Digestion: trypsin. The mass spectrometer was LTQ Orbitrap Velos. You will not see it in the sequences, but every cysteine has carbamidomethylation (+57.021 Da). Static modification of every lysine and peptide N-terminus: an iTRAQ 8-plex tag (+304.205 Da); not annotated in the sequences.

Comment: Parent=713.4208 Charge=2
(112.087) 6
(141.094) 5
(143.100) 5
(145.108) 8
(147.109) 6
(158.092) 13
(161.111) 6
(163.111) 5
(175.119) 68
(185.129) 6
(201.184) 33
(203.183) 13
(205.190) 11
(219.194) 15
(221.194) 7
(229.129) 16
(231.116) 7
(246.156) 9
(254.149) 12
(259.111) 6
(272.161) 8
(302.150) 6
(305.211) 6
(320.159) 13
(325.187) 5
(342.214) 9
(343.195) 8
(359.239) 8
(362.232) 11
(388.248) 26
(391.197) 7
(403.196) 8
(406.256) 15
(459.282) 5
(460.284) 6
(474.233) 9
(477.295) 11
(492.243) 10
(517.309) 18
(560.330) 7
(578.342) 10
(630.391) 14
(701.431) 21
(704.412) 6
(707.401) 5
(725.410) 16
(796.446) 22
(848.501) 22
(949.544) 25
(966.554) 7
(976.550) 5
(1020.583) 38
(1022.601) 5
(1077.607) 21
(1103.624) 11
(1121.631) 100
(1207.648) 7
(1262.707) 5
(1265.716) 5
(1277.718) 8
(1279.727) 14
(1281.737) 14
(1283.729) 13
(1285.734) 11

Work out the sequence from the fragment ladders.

For precursor m/z 713.4208 and charge 2+: neutral mass 1424.827 Da.

y series | from C-terminus | start H2O + H+ (19.018):
y1 175.119: +156.101 = R
y2 246.156: +71.037 = A
y3 359.239: +113.083 = L/I
y4 460.284: +101.045 = T
y5 517.309: +57.025 = G
y6 630.391: +113.082 = L/I
y7 701.431: +71.040 = A
y8 848.501: +147.070 = F
y9 949.544: +101.043 = T
y10 1020.583: +71.039 = A
Last y -> MH+ (whole peptide): 405.25 = T with the terminal +304.21

b series read N-terminus first; origin at a proton (1.007):
b1 406.256: +405.249 = T with the terminal +304.21
b2 477.295: +71.039 = A
b3 578.342: +101.047 = T
b4 725.410: +147.068 = F
b5 796.446: +71.036 = A
b7 966.554: +170.108 = maybe A + V, or G + L/I; order not shown

The match is TATFAIGTLAR (calculated mass 1424.829 Da). These steps cannot tell L from I.

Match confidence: very strong, 99%
Fragment assignments: imm R-NH3 = 112.087 | y1-NH3 = 158.092 | y1 = 175.119 | AI internal = 185.129 | y2-NH3 = 229.129 | y2 = 246.156 | IGT-H2O internal = 254.149 | IGT internal = 272.161 | ATF-H2O internal = 302.150 | intact tag = 305.211 | ATF internal = 320.159 | y3-NH3 = 342.214 | AIGT internal = 343.195 | y3 = 359.239 | ATFA internal = 391.197 | b1 = 406.256 | b2-H2O = 459.282 | y4 = 460.284 | b2 = 477.295 | y5 = 517.309 | b3-H2O = 560.330 | b3 = 578.342 | y6 = 630.391 | y7 = 701.431 | parent-H2O(2+) = 704.412 | b4-H2O = 707.401 | b4 = 725.410 | b5 = 796.446 | y8 = 848.501 | y9 = 949.544 | b7 = 966.554 | y10 = 1020.583